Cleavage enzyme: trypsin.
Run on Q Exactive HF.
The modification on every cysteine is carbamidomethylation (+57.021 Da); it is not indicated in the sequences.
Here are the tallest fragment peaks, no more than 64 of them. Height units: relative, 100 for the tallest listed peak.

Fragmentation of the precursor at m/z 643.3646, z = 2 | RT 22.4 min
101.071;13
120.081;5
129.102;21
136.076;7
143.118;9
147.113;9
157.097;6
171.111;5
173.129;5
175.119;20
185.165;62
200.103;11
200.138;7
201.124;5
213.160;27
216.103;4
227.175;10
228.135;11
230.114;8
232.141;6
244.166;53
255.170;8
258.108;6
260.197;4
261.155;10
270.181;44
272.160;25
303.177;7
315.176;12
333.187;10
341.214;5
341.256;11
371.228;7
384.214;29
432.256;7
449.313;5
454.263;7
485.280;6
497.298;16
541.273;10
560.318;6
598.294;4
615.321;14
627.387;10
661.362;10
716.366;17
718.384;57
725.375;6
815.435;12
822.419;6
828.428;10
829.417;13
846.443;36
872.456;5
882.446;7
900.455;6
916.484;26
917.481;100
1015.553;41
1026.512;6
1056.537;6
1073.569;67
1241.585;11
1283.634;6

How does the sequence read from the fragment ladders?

For precursor m/z 643.3646 and charge 2+: neutral mass 1284.715 Da.

In the y series, reading runs from the C-terminus and begins at water plus a proton (19.018):
y1 175.119: +156.101 = R
y2 232.141: +57.022 = G
y3 333.187: +101.046 = T
y4 432.256: +99.069 = V
y5 560.318: +128.062 = Q
y6 661.362: +101.044 = T
y7 718.384: +57.022 = G
y8 846.443: +128.059 = Q
y9 917.481: +71.038 = A
y 1073.569: +156.088 = a gap that could be R, or G + V
Whole peptide (MH+) minus the last y ion: 212.15 = a gap that could be L/I + V

b series | from N-terminus | start H+ (1.007):
b2 213.160: +212.153 = a gap that could be L/I + V
b3 270.181: +57.021 = G

The complement of y 917.481 lies 99.07 from b 270.181: V

That gives <212.153>GVAQGTQVTGR; these steps do not settle the rest.

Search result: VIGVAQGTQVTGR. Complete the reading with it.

212.153 = VI (calculated 212.152)
Calculated mass 1284.715 Da; observed 1284.715 Da.

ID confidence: firm
Identified fragments:
y9: 917.481
y11: 1073.569
a2: 185.165
y7: 718.384
b3: 270.181
y8: 846.443
b2: 213.160
internal GV-CO: 129.102
y1: 175.119
imm(Q): 101.071
y8-NH3: 829.417
y3-H2O: 315.176
internal AQ: 200.103
internal QV: 228.135
y8-H2O: 828.428
y3: 333.187
y6: 661.362
internal IG-CO: 143.118
internal TQ: 230.114
y4: 432.256
internal QV-CO: 200.138
y2: 232.141
y9-NH3: 900.455
y5: 560.318
internal GV: 157.097
y11-NH3: 1056.537
internal VT: 201.124
internal VT-CO: 173.129
internal IG: 171.111